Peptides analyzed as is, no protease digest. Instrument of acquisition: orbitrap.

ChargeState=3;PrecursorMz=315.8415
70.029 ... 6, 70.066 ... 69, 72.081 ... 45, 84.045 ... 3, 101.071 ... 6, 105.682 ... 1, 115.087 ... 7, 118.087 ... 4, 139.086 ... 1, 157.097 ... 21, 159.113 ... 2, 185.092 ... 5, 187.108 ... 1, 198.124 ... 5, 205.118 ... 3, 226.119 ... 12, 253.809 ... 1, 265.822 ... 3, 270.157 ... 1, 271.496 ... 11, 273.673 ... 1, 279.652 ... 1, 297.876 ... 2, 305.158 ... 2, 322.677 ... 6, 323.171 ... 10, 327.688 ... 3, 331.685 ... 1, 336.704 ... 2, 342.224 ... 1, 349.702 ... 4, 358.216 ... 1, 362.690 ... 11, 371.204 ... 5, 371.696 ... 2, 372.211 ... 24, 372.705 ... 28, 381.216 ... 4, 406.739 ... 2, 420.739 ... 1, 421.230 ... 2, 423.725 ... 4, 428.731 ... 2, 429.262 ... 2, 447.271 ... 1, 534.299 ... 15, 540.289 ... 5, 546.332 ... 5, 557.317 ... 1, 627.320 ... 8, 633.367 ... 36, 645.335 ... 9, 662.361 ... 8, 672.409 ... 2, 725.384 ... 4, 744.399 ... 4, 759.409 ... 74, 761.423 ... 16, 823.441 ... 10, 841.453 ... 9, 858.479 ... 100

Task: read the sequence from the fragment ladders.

The neutral mass is 944.503 Da for the 3+ precursor at m/z 315.8415.

y ions: C-terminus first, starting mass water plus a proton (19.018):
y1 118.087: +99.069 = V
y2 205.118: +87.031 = S
y? 546.332: +341.214 = a stretch that the mass alone does not identify
y? 633.367: +87.035 = S
y? 761.423: +128.056 = Q
y? 858.479: +97.056 = P
Intact peptide (MH+) less the final y ion: 87.03 = S

That gives SPQS<gap 341.214>SV; these steps do not settle the rest.

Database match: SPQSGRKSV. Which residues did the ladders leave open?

GRK weighs 341.218, for the gap of 341.214.
The peptide's calculated mass is 944.504 Da.

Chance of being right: 0.99
Peak annotations: 858.48: y8; 70.07: imm P; 72.08: imm V; 633.37: y6; 372.71: y7-NH3²⁺; 372.21: y7-H2O²⁺; 157.10: a2; 761.42: y7; 226.12: internal PQ; 362.69: b7-NH3²⁺; 841.45: y8-NH3; 101.07: imm Q; 546.33: y5; 198.12: internal PQ-CO; 371.20: b7²⁺; 185.09: b2; 118.09: y1; 744.40: y7-NH3; 381.22: y7²⁺; 84.05: imm Q-NH3; 205.12: y2; 421.23: y8-NH3²⁺; 187.11: y2-H2O; 420.74: y8-H2O²⁺; 342.22: internal GRK; 273.67: y5²⁺